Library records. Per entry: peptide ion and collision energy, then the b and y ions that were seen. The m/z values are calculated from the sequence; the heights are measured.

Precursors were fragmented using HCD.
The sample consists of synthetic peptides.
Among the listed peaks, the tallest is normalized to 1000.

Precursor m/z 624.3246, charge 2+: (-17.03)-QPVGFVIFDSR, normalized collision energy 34
175.119: 70 <y1>, 209.092: 120 <b2>, 262.151: 890 <y2>, 308.160: 130 <b3>
365.182: 940 <b4>, 377.178: 150 <y3>, 512.250: 420 <b5>, 524.246: 450 <y4>
611.319: 60 <b6>, 637.330: 1000 <y5>, 736.399: 1000 <y6>, 883.467: 140 <y7>
940.489: 280 <y8>, 1039.557: 60 <y9>

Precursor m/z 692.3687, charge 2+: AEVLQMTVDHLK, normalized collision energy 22
147.113: 140 <y1>, 201.087: 540 <b2>, 260.197: 150 <y2>, 300.155: 1000 <b3>
397.256: 160 <y3>, 413.239: 360 <b4>, 486.253: 100 <y8 2+>, 512.283: 290 <y4>
541.298: 250 <b5>, 542.795: 600 <y9 2+>, 592.329: 970 <y10 2+>, 611.351: 200 <y5>
656.850: 90 <y11 2+>, 672.339: 200 <b6>, 712.399: 550 <y6>, 773.386: 60 <b7>
843.439: 910 <y7>, 872.455: 40 <b8>, 971.498: 900 <y8>, 987.482: 70 <b9>
1084.582: 550 <y9>, 1124.541: 110 <b10>, 1183.650: 170 <y10>, 1237.625: 140 <b11>

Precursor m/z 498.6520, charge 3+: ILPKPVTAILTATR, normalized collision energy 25
175.119: 30 <y1>, 224.629: 30 <y4 2+>, 227.175: 390 <b2>, 276.167: 50 <y2>
281.171: 100 <y5 2+>, 337.713: 20 <y6 2+>, 347.204: 240 <y3>, 410.768: 120 <b8 2+>
448.251: 1000 <y4>, 467.310: 60 <b9 2+>, 521.816: 130 <y10 2+>, 523.852: 20 <b10 2+>
561.336: 780 <y5>, 574.376: 20 <b11 2+>, 585.864: 30 <y11 2+>, 634.390: 600 <y12 2+>
648.444: 20 <b6>, 674.420: 160 <y6>, 690.932: 30 <y13 2+>, 745.457: 60 <y7>
749.492: 60 <b7>, 820.529: 590 <b8>, 846.504: 40 <y8>, 933.613: 280 <b9>
1042.625: 280 <y10>, 1046.697: 10 <b10>

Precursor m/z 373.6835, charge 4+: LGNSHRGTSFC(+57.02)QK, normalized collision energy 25
147.113: 50 <y1>, 218.105: 10 <y3 2+>, 275.171: 30 <y2>, 291.639: 20 <y4 2+>
374.182: 30 <y9 3+>, 403.193: 90 <y10 3+>, 412.212: 60 <b8 2+>, 435.202: 320 <y3>
441.207: 100 <y11 3+>, 449.207: 80 <b12 3+>, 455.728: 230 <b9 2+>, 460.214: 1000 <y12 3+>
492.240: 70 <y8 2+>, 529.262: 40 <b10 2+>, 560.769: 110 <y9 2+>, 582.270: 70 <y4>
604.285: 290 <y10 2+>, 609.278: 30 <b11 2+>, 669.302: 30 <y5>

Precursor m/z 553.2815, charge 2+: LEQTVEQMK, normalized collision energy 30
147.113: 300 <y1>, 243.134: 390 <b2>, 278.153: 100 <y2>, 317.665: 30 <y5 2+>
371.193: 60 <b3>, 406.212: 90 <y3>, 432.218: 100 <y7 2+>, 472.240: 30 <b4>
535.254: 410 <y4>, 634.323: 300 <y5>, 735.371: 540 <y6>, 863.429: 1000 <y7>
992.472: 230 <y8>

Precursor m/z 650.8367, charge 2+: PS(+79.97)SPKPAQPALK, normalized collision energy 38
147.113: 150 <y1>, 260.197: 130 <y2>, 331.234: 30 <y3>, 362.721: 20 <y7 2+>
426.769: 20 <y8 2+>, 428.287: 430 <y4>, 475.295: 50 <y9 2+>, 518.811: 10 <y10 2+>
521.242: 20 <b10 2+>, 556.345: 30 <y5>, 627.382: 40 <y6>, 724.435: 1000 <y7>
852.530: 90 <y8>, 949.583: 80 <y9>, 1036.615: 10 <y10>

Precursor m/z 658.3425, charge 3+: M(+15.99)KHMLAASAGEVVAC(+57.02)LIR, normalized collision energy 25
175.119: 107 <y1>, 288.203: 95 <y2>, 366.215: 24 <y6 2+>, 400.201: 71 <b7 2+>
401.287: 24 <y3>, 415.749: 60 <y7 2+>, 443.717: 71 <b8 2+>, 479.236: 214 <b9 2+>
507.747: 119 <b10 2+>, 544.300: 24 <y10 2+>, 561.318: 286 <y4>, 572.268: 774 <b11 2+>
621.802: 786 <b12 2+>, 632.355: 690 <y5>, 657.321: 107 <b5>, 658.853: 1000 <y13 2+>
671.336: 274 <b13 2+>, 706.855: 107 <b14 2+>, 728.358: 36 <b6>, 731.423: 881 <y6>
799.395: 107 <b7>, 830.492: 357 <y7>, 843.412: 83 <b16 2+>, 886.427: 119 <b8>
899.954: 24 <b17 2+>, 957.464: 71 <b9>, 959.534: 131 <y8>, 1014.486: 71 <b10>
1016.556: 274 <y9>, 1087.593: 60 <y10>, 1143.529: 143 <b11>, 1174.625: 36 <y11>
1242.597: 24 <b12>

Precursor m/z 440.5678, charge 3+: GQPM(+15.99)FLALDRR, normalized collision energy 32
166.114: 240 <y2 2+>, 175.119: 480 <y1>, 186.087: 680 <b2>, 315.688: 120 <y5 2+>
331.220: 800 <y2>, 372.230: 160 <y6 2+>, 445.764: 680 <y7 2+>, 519.282: 440 <y8 2+>
567.808: 1000 <y9 2+>, 630.368: 80 <y5>, 890.521: 40 <y7>